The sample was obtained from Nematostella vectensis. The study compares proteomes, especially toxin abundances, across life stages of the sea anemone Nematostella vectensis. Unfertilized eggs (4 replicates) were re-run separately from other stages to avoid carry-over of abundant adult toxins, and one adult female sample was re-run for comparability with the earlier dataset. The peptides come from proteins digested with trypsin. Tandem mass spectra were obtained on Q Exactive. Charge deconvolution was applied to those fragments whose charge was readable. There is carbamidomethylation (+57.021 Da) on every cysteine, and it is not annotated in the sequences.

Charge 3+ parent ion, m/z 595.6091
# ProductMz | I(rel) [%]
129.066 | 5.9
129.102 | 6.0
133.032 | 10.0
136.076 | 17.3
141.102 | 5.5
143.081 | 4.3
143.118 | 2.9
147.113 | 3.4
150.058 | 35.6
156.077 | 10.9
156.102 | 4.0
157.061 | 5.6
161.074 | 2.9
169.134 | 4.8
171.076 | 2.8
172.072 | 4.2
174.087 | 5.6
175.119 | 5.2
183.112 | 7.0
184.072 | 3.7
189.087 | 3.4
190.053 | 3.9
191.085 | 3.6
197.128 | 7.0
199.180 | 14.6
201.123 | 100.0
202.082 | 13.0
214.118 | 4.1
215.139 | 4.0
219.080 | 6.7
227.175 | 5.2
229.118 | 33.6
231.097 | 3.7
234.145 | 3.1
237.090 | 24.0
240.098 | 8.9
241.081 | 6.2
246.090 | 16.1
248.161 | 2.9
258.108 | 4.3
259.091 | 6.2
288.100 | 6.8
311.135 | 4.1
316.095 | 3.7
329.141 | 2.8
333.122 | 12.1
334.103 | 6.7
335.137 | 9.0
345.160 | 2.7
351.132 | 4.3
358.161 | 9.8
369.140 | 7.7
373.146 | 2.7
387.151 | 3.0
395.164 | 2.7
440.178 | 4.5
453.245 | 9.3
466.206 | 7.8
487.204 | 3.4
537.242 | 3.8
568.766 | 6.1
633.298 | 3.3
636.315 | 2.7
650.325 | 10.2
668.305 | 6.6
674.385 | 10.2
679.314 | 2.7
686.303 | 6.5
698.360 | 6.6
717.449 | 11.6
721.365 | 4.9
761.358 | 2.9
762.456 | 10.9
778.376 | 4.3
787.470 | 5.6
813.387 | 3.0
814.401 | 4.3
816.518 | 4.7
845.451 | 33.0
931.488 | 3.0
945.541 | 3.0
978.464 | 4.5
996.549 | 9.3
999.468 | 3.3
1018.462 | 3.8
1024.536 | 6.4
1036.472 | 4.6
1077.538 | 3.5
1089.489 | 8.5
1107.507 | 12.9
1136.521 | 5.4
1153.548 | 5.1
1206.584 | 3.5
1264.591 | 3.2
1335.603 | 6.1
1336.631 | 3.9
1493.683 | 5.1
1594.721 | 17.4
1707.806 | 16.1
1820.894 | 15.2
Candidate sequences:
1. DLEEQALAHEQAVNSM (firm, 99%)
Calculated monoisotopic mass: 1783.8047 Da; Error: +0.4 ppm; Share of listed intensity explained: 36%; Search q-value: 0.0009; Protein: Myosin motor domain-containing protein (NEMVEDRAFT_v1g60683, A7RUF8); Organism: Nematostella vectensis; Specificity: one end was not made by the enzyme; Order taken from the database: D1-L2, Q5-A6, L7-E10
What each peak is:
150.058 → y(1)
201.123 → a(2)
219.080 → y(2)-H2O
229.118 → b(2)
237.090 → y(2)
333.122 → y(3)-H2O
334.103 → y(3)-NH3
351.132 → y(3)
358.161 → b(3)
369.140 → internal-EEQ-H2O
387.151 → internal-EEQ
395.164 → internal-HEQ
466.206 → internal-AHEQ
487.204 → b(4)
568.766 → b(10) 2+
668.305 → b(12) 2+
686.303 → b(6)
1136.521 → b(10)
1264.591 → b(11)
1335.603 → b(12)